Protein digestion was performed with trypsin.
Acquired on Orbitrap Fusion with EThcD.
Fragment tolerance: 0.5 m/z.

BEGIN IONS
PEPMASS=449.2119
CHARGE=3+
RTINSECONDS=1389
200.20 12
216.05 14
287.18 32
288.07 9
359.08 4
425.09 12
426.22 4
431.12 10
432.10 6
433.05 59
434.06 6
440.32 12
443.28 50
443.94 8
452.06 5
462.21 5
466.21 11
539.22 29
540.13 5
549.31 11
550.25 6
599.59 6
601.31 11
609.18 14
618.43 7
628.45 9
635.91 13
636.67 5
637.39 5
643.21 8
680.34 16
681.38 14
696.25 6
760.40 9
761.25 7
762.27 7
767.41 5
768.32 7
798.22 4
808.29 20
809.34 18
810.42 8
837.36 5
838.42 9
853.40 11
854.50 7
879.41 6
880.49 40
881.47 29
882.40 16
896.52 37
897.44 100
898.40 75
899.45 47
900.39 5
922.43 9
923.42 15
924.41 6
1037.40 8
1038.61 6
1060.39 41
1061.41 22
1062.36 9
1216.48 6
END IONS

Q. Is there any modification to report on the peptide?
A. No, there is none to report.

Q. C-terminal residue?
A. Residue: lysine (K).

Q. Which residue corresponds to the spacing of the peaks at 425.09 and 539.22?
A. Gap of 114.13 observed, consistent with residue mass 114.04 for asparagine (N).

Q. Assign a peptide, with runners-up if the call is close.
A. EYDNQMVYRK (almost certain, 99%)

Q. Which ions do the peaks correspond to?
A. y3 at 466.21, z2 at 287.18, z4 at 549.31, z5 at 680.34, z6 at 808.29, z7 at 922.43, z8 at 1037.40, c3 at 425.09, c4 at 539.22, c6 at 798.22, c7 at 897.44, c8 at 1060.39, y9++ or c9++ at 609.18, p-H2O+++ at 443.28

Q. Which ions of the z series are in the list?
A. z2, z4, z5, z6, z7 and z8.